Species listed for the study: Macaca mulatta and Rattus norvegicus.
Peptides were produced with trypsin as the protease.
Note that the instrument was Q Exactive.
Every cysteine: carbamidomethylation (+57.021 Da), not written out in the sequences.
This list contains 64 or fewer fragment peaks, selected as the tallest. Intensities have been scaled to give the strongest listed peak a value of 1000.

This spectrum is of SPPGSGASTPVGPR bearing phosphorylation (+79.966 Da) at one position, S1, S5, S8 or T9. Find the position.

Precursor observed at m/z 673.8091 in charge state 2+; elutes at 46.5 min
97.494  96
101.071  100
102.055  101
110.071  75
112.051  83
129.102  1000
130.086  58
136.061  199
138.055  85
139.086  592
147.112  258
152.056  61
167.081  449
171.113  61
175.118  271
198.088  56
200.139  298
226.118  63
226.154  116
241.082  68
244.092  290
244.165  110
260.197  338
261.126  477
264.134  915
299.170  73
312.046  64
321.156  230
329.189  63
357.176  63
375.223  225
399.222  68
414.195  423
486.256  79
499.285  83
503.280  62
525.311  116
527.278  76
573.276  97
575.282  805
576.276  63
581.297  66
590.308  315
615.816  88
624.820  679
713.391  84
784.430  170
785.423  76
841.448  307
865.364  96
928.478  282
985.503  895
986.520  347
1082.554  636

The modification is located at S1, i.e. S[Phospho]PPGSGASTPVGPR. The ion evidence from y13²⁺ at 590.308, y11 at 985.503 and y12 at 1082.554 matches a modified S1 and not a modification on S5. With the modification on S1 there is a fit to y13²⁺ at 590.308, y11 at 985.503 and y12 at 1082.554; with it on S8 there is not. Ion(s) y13²⁺ at 590.308, y11 at 985.503 and y12 at 1082.554: match for S1, no match for T9.

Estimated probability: 99%
Annotation:
167.081  b2-H3PO4
175.118  y1
264.134  b3-H3PO4
321.156  b4-H3PO4
329.189  y3
357.176  internal-ASTP
525.311  y5
581.297  y13-H2O²⁺
590.308  y13²⁺
624.820  precursor-H3PO4²⁺
713.391  y7
784.430  y8
841.448  y9
928.478  y10
985.503  y11
1082.554  y12